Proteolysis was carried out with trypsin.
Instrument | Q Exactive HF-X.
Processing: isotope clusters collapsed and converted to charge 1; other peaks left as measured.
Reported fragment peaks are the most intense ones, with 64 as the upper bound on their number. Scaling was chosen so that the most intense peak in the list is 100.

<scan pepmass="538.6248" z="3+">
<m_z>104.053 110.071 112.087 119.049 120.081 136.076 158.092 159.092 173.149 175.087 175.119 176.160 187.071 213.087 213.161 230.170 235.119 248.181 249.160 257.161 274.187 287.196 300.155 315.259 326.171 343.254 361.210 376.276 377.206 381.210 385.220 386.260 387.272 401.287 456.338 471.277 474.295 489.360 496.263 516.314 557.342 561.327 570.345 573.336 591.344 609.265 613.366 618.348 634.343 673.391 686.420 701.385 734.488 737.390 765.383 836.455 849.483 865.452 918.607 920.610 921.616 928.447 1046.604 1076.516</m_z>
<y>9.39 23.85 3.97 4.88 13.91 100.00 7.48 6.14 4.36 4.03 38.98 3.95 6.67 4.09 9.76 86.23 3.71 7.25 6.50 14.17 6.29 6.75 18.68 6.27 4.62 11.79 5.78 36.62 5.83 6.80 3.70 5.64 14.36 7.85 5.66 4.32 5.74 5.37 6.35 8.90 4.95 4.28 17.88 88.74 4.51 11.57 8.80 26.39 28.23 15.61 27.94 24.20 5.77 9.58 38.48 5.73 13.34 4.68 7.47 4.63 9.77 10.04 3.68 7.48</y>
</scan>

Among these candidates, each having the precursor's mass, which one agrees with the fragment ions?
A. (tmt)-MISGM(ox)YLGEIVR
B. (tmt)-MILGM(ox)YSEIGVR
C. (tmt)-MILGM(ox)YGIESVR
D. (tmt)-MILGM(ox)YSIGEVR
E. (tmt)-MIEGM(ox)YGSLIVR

Option A.

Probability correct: 98%
Matched peaks:
104.053,Imm-M
112.087,Imm-R-NH3
136.076,Imm-Y
158.092,y1-NH3
175.119,y1
187.071,int. GE
213.161,int. IV
230.170,whole tag
257.161,y2-NH3
274.187,y2
300.155,int. LGE
361.210,b1
387.272,y3
474.295,b2
516.314,y4
561.327,b3
573.336,y5
618.348,b4
686.420,y6
701.385,b5-CH4SO
737.390,a5
765.383,b5
849.483,y7
928.447,b6